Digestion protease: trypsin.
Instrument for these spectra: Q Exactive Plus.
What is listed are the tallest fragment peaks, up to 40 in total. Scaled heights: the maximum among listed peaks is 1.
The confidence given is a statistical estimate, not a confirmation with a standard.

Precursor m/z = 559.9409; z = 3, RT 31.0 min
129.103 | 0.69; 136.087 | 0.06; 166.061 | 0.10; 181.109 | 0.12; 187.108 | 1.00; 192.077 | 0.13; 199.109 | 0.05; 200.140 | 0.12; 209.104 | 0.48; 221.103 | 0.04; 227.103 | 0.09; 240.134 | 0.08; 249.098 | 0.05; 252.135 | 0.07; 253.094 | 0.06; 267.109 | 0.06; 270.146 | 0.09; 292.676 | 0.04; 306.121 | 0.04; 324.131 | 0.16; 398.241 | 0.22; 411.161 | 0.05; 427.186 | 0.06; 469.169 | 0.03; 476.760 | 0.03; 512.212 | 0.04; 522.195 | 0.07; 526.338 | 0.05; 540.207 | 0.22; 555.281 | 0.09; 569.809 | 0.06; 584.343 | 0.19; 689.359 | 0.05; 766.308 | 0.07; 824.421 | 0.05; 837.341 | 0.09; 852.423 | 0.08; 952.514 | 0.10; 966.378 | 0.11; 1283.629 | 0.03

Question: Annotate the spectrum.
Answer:
y2 +PA: 187.108
y6: 584.343
y6^2: 292.676
y11^2: 569.809
b2 +AH: 209.104
b3 +D: 324.131
b4 +S: 411.161
b5 +E: 540.207
b7 +PE: 766.308
b8 +A: 837.341
b9 +E: 966.378
b3-H2O: 306.121
b5-H2O: 522.195
a2: 181.109
a5: 512.212
internal-PT: 199.109
internal-AK: 200.140
internal-EP: 227.103
internal-PTA-H2O: 252.135
internal-HD: 253.094
internal-PTA: 270.146
internal-KPTA: 398.241
internal-EPEA: 427.186
internal-HDSE: 469.169
internal-PEAEK: 555.281

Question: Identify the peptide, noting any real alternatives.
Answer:
- AHDSEPEAEKPTAKPA	99%

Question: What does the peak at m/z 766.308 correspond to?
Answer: At m/z 766.308: b7, corresponding to the first 7 residues (AHDSEPE), charge 1+.

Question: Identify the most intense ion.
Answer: The ion y2 accounts for m/z 187.108: the last 2 residues (PA), charge 1+.